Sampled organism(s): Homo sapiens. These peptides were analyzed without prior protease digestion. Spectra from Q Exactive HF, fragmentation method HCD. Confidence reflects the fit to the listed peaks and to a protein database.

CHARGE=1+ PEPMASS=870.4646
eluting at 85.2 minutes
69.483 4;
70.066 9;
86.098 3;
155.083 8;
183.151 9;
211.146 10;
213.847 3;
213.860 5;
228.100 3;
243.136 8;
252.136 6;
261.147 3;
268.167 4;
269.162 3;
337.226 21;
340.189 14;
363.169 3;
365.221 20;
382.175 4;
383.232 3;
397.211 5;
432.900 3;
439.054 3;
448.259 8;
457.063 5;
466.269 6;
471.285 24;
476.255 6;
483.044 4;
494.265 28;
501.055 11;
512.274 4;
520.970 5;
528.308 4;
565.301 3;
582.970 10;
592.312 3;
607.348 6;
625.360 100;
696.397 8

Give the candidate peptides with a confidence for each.
SSAPGPLEL
Estimated probability: 99%
Other candidates: none found

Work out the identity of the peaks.
y(6) 625.360, int(PGPLE) 494.265, y(4) 471.285, int(PGPL) 365.221, int(PLE) 340.189, int(PL) 211.146, immonium P 70.066, int(PL-CO) 183.151, y(2)-H2O 243.136, y(7) 696.397, int(PG) 155.083, int(PGP) 252.136, y(6)-H2O 607.348, int(GPLE) 397.211, int(GPL) 268.167, y(5) 528.308, b(5)-H2O 382.175, y(2) 261.147, immonium L/I 86.098, b(7)-H2O 592.312

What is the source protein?
Rho GDP-dissociation inhibitor 1 (ARHGDIA, P52565), residues 80 to 88.